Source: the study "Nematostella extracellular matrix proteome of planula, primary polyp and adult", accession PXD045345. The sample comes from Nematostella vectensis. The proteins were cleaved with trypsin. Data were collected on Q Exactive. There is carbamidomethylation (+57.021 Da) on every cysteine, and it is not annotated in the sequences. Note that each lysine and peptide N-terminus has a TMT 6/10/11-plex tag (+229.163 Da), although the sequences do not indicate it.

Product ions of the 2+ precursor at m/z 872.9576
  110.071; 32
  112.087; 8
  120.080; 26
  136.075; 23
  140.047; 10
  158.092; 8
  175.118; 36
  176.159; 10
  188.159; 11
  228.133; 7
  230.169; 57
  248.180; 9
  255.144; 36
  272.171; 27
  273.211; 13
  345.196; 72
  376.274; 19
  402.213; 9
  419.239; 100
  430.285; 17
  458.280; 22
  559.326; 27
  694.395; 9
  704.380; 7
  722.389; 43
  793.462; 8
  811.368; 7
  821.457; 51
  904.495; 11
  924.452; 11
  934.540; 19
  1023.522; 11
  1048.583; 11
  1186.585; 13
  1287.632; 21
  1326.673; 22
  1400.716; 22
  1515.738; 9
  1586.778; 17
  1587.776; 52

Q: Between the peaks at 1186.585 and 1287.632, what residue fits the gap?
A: gap=101.047; residue=threonine (T); residue mass=101.048

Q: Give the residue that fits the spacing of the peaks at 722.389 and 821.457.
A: A difference of 99.068 is observed; it matches valine (V), residue mass 99.068.

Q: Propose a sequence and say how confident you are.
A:
  DITYVINYDFPR (99%)

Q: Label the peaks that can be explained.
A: 112.087 immonium R-NH3, 120.080 immonium F, 136.075 immonium Y, 158.092 y1-NH3, 175.118 y1, 228.133 internal IN, 230.169 whole tag, 255.144 y2-NH3, 272.171 y2, 345.196 b1, 402.213 y3-NH3, 419.239 y3, 430.285 a2, 458.280 b2, 559.326 b3, 694.395 a4, 704.380 b4-H2O, 722.389 b4, 793.462 a5, 811.368 y6, 821.457 b5, 924.452 y7, 934.540 b6, 1023.522 y8, 1048.583 b7, 1186.585 y9, 1287.632 y10, 1326.673 b9, 1400.716 y11